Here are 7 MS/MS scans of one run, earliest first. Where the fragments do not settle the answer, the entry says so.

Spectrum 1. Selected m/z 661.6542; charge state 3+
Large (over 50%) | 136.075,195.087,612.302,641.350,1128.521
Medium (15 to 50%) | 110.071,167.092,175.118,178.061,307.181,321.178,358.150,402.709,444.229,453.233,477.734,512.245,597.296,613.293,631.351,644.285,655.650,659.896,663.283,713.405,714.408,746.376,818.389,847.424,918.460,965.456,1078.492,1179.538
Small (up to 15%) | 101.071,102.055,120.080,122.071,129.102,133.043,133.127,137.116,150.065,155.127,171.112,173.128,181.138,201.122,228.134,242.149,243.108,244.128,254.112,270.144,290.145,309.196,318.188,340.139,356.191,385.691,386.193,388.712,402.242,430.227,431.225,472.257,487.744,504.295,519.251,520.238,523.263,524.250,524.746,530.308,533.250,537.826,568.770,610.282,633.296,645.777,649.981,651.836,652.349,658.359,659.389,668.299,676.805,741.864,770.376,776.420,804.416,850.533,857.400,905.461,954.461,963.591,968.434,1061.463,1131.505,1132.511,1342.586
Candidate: RLFSHYTC(cam)ATDTQNIR
Estimated confidence: 99%
Share of listed intensity explained: 38% | Backbone bonds with an ion: 11 of 15 | From protein: Guanine nucleotide-binding protein subunit alpha-15 (GNA15, P30679) | Species: Homo sapiens
Labelled peaks: 175.118 y1, 402.242 y3, 530.308 y4, 631.351 y5, 746.376 y6, 847.424 y7, 918.460 y8, 1078.492 y9, 1179.538 y10, 504.295 b4, 641.350 b5, 321.178 b5++, 804.416 b6, 402.709 b6++, 905.461 b7, 453.233 b7++, 533.250 b8++, 568.770 b9++, 676.805 b11++, 1061.463 y9-NH3, 444.229 b7-H2O++, 610.282 b10-H2O++, 776.420 a6, 655.650 p-H2O+++, 356.191 QNI internal, 101.071 imm. Q, 110.071 imm. H, 120.080 imm. F, 133.043 imm. C(cam), 136.075 imm. Y

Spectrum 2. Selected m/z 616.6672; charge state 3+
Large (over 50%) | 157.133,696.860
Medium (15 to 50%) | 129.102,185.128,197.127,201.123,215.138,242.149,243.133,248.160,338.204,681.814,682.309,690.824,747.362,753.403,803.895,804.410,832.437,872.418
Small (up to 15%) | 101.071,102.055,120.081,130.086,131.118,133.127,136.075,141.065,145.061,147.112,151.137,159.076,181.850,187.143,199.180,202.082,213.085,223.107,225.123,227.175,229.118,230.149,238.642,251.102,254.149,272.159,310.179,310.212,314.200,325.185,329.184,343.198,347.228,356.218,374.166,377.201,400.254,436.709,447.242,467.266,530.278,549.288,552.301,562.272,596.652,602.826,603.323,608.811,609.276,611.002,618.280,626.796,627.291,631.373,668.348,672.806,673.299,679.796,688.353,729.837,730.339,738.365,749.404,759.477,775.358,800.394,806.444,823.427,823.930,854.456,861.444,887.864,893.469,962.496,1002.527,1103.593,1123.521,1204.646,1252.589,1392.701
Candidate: ALGTLGMTTNEKGQVVTK
Estimated confidence: 99%
Share of listed intensity explained: 51% | Backbone bonds with an ion: 12 of 17 | From protein: E3 ubiquitin-protein ligase UBR4 (UBR4, Q5T4S7) | Species: Homo sapiens
Labelled peaks: 147.112 y1, 248.160 y2, 347.228 y3, 631.373 y6, 759.477 y7, 1103.593 y10, 552.301 y10++, 1204.646 y11, 602.826 y11++, 668.348 y12++, 1392.701 y13, 696.860 y13++, 753.403 y14++, 832.437 y16++, 185.128 b2, 242.149 b3, 343.198 b4, 129.102 y1-H2O, 130.086 y1-NH3, 230.149 y2-H2O, 215.138 y4-NH3++, 688.353 y13-NH3++, 823.427 y16-H2O++, 823.930 y16-NH3++, 325.185 b4-H2O, 157.133 a2, 141.065 GT-H2O internal, 159.076 GT internal, 201.123 VT internal, 254.149 LGT-H2O internal, 272.159 LGT internal, 101.071 imm. Q, 102.055 imm. E

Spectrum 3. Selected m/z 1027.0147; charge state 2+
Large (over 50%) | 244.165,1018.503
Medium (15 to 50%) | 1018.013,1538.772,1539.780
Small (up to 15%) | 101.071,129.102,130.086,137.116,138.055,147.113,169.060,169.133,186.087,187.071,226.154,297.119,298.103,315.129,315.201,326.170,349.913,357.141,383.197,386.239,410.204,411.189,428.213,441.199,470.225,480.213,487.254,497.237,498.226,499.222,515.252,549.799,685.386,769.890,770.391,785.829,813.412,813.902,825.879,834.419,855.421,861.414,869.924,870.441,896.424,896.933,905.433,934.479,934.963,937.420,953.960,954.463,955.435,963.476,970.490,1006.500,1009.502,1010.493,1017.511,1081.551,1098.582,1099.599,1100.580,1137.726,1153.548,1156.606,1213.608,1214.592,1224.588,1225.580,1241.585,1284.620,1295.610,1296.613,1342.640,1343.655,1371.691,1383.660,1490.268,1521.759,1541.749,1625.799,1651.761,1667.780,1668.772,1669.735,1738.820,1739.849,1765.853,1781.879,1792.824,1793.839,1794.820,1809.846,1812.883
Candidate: QGELSPVEDQREGLEAAPK
Estimated confidence: 99%
Share of listed intensity explained: 71% | Backbone bonds with an ion: 12 of 18 | From protein: Epithelial-stromal interaction protein 1 (EPSTI1, Q96J88) | Species: Homo sapiens
Labelled peaks: 147.113 y1, 244.165 y2, 315.201 y3, 386.239 y4, 685.386 y7, 1098.582 y10, 549.799 y10++, 1213.608 y11, 1342.640 y12, 1625.799 y15, 813.412 y15++, 934.479 y17++, 186.087 b2, 315.129 b3, 428.213 b4, 515.252 b5, 955.435 b9, 1667.780 b15, 1738.820 b16, 869.924 b16++, 1809.846 b17, 905.433 b17++, 953.960 b18++, 129.102 y1-H2O, 130.086 y1-NH3, 226.154 y2-H2O, 1081.551 y10-NH3, 1521.759 y14-NH3, 954.463 y18-NH3++, 169.060 b2-NH3, 297.119 b3-H2O, 298.103 b3-NH3, 410.204 b4-H2O, 411.189 b4-NH3, 497.237 b5-H2O, 498.226 b5-NH3, 937.420 b9-H2O, 825.879 b15-NH3++, 861.414 b16-NH3++, 1792.824 b17-NH3, 896.424 b17-H2O++, 896.933 b17-NH3++, 101.071 a1, 487.254 a5, 1018.013 p-H2O++, 1018.503 p-NH3++, 187.071 GE internal, 326.170 PVE internal, 441.199 PVED internal, 1343.655 y12 isotope, 1668.772 b15 isotope, 1793.839 b17-NH3 isotope

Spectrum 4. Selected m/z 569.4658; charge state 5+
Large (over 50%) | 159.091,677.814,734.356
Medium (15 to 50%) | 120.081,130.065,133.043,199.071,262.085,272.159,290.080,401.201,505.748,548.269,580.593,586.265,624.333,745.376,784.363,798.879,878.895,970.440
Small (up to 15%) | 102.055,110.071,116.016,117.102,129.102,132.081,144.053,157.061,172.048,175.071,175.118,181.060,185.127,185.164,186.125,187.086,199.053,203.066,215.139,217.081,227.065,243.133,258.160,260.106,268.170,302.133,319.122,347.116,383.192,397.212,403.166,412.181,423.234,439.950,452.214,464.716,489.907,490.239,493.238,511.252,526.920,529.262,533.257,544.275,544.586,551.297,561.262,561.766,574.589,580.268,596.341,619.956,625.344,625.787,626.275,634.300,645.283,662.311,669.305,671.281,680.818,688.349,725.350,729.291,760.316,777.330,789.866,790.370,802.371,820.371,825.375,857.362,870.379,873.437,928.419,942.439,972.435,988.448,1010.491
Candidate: EDGKVIC(cam)WVC(cam)ELSQEHQGHQTFR
Estimated confidence: 99%
Share of listed intensity explained: 63% | Backbone bonds with an ion: 15 of 22 | From protein: E3 ubiquitin-protein ligase TRIM22 (TRIM22, Q8IYM9) | Species: Homo sapiens
Labelled peaks: 175.118 y1, 423.234 y3, 551.297 y4, 688.349 y5, 745.376 y6, 873.437 y7, 1010.491 y8, 505.748 y8++, 634.300 y10++, 677.814 y11++, 452.214 y11+++, 734.356 y12++, 489.907 y12+++, 798.879 y13++, 878.895 y14++, 586.265 y14+++, 928.419 y15++, 529.262 b5, 802.371 b7, 988.448 b8, 561.262 y9-H2O++, 625.787 y10-NH3++, 669.305 y11-NH3++, 725.350 y12-H2O++, 789.866 y13-H2O++, 790.370 y13-NH3++, 870.379 y14-NH3++, 227.065 b2-H2O, 412.181 b4-H2O, 511.252 b5-H2O, 624.333 b6-H2O, 784.363 b7-H2O, 970.440 b8-H2O, 102.055 a1, 217.081 a2, 186.125 GK internal, 215.139 EL-CO internal, 243.133 EL internal, 260.106 VC(cam) internal, 262.085 C(cam)E-CO internal, 290.080 C(cam)E internal, 319.122 C(cam)W-CO internal, 347.116 C(cam)W internal, 403.166 C(cam)EL internal, 110.071 imm. H, 120.081 imm. F, 133.043 imm. C(cam), 159.091 imm. W, 490.239 y12+++ isotope, 561.766 y9-H2O++ isotope

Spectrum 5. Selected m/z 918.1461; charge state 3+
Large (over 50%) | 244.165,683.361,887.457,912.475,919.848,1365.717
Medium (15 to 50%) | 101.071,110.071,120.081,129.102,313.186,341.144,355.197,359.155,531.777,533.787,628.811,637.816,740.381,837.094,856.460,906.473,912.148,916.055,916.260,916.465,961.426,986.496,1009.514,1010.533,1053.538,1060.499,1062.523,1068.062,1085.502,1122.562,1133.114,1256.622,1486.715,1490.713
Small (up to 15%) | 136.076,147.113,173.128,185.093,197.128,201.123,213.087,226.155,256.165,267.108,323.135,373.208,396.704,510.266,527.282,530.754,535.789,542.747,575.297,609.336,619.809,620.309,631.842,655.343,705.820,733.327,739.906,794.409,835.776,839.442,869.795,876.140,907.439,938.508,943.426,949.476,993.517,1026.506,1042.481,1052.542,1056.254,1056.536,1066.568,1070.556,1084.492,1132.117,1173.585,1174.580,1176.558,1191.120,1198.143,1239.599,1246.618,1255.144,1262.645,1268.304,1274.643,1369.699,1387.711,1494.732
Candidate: ETQMKDLDVITIPSKDVVMVHEPK
Estimated confidence: 99%
Share of listed intensity explained: 53% | Backbone bonds with an ion: 18 of 23 | From protein: Kinesin-like protein KIF2A (KIF2A, O00139) | Species: Homo sapiens
Labelled peaks: 147.113 y1, 244.165 y2, 373.208 y3, 510.266 y4, 609.336 y5, 740.381 y6, 839.442 y7, 938.508 y8, 1053.538 y9, 1365.717 y12, 683.361 y12++, 739.906 y13++, 1068.062 y19++, 1132.117 y20++, 359.155 b3, 733.327 b6, 961.426 b8, 1060.499 b9, 530.754 b9++, 1173.585 b10, 1274.643 b11, 637.816 b11++, 1387.711 b12, 1255.144 b22++, 129.102 y1-H2O, 226.155 y2-H2O, 355.197 y3-H2O, 213.087 b2-H2O, 341.144 b3-H2O, 943.426 b8-H2O, 1042.481 b9-H2O, 1256.622 b11-H2O, 628.811 b11-H2O++, 1369.699 b12-H2O, 1246.618 b22-NH3++, 912.148 p-H2O+++, 912.475 p-NH3+++, 185.093 PS internal, 267.108 HE internal, 313.186 PSK internal, 527.282 PSKDV internal, 101.071 imm. Q, 110.071 imm. H, 1174.580 b10 isotope

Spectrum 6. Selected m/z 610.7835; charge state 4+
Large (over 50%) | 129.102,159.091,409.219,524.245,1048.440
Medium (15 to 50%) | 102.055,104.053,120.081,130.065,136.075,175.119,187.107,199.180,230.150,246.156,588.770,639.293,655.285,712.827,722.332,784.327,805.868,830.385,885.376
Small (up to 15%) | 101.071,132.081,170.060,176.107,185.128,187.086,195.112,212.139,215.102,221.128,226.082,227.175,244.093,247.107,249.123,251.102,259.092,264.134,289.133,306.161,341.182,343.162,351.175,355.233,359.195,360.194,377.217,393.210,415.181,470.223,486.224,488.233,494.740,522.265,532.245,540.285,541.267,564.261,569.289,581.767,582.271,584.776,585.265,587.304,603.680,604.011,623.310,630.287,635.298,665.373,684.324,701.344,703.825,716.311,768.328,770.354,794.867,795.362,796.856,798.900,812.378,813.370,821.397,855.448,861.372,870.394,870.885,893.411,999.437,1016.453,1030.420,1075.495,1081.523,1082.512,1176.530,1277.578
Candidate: TKEEVNEWFTKYTEMDYAR
Estimated confidence: 99%
Share of listed intensity explained: 65% | Backbone bonds with an ion: 17 of 18 | From protein: mRNA turnover protein 4 homolog (MRTO4, Q9UKD2) | Species: Homo sapiens
Labelled peaks: 175.119 y1, 246.156 y2, 409.219 y3, 524.245 y4, 655.285 y5, 784.327 y6, 885.376 y7, 1048.440 y8, 1176.530 y9, 588.770 y9++, 1277.578 y10, 639.293 y10++, 712.827 y11++, 805.868 y12++, 870.394 y13++, 230.150 b2, 359.195 b3, 488.233 b4, 587.304 b5, 701.344 b6, 351.175 b6++, 830.385 b7, 582.271 b9++, 893.411 b14++, 1030.420 y8-H2O, 630.287 y10-H2O++, 703.825 y11-H2O++, 796.856 y12-H2O++, 212.139 b2-H2O, 341.182 b3-H2O, 470.223 b4-H2O, 569.289 b5-H2O, 684.324 b6-NH3, 812.378 b7-H2O, 999.437 b8-NH3, 221.128 FT-CO internal, 226.082 NE-H2O internal, 244.093 NE internal, 249.123 FT internal, 259.092 EE internal, 343.162 EVN internal, 377.217 FTK internal, 393.210 TKY internal, 102.055 imm. E, 104.053 imm. M, 120.081 imm. F, 136.075 imm. Y, 159.091 imm. W

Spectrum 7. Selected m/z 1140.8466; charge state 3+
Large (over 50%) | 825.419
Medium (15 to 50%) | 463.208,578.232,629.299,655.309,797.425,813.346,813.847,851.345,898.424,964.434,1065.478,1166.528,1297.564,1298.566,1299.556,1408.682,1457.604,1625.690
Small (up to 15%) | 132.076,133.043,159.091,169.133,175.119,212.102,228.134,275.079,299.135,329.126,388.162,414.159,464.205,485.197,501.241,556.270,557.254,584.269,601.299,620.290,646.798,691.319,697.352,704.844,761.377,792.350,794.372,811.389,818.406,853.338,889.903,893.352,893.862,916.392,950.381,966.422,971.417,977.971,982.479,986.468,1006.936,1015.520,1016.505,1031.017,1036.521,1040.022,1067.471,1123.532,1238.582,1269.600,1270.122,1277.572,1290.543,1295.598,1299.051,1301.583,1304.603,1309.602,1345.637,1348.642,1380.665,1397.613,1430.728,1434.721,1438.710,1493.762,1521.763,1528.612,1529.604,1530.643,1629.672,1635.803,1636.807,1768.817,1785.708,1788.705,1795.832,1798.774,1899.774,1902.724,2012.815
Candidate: SRQQ(deam)QPVPNSDAVLNC(cam)PAC(cam)MTTLC(cam)LDC(cam)QR
Estimated confidence: 50%
Alternative assignments: SRQ(deam)QQPVPNSDAVLNC(cam)PAC(cam)MTTLC(cam)LDC(cam)QR 45%
From protein: E2F-associated phosphoprotein (EAPP, Q56P03) | Species: Homo sapiens
Labelled peaks, assuming the first: 175.119 y1, 463.208 y3, 578.232 y4, 691.319 y5, 851.345 y6, 964.434 y7, 1065.478 y8, 1166.528 y9, 1297.564 y10, 1457.604 y11, 1528.612 y12, 1625.690 y13, 813.346 y13++, 1785.708 y14, 893.352 y14++, 1899.774 y15, 950.381 y15++, 2012.815 y16, 1006.936 y16++, 1298.566 y22++, 501.241 b4, 629.299 b5, 825.419 b7, 1036.521 b9, 1123.532 b10, 1238.582 b11, 1309.602 b12, 655.309 b12++, 1408.682 b13, 704.844 b13++, 1521.763 b14, 761.377 b14++, 1635.803 b15, 818.406 b15++, 1795.832 b16, 898.424 b16++, 982.479 b18++, 646.798 b12-NH3++, 889.903 b16-NH3++, 797.425 a7, 1493.762 a14, 212.102 PN internal, 228.134 LN internal, 275.079 NC(cam) internal, 299.135 PNS internal, 329.126 C(cam)PA internal, 388.162 LNC(cam) internal, 414.159 PNSD internal, 485.197 PNSDA internal, 584.269 PNSDAV internal, 133.043 imm. C(cam), 813.847 y13++ isotope, 1529.604 y12 isotope, 1636.807 b15 isotope

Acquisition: Species: Homo sapiens. Sample conditions: extract: whole proteome; method: triplex SILAC (light/medium/heavy), basic reversed-phase fractionation, Q Exactive; silac mix: light lenalidomide 1 uM, medium lenalidomide 10 uM, heavy DMSO; fraction: 08. Cleaved with trypsin. Fragmentation mode: HCD.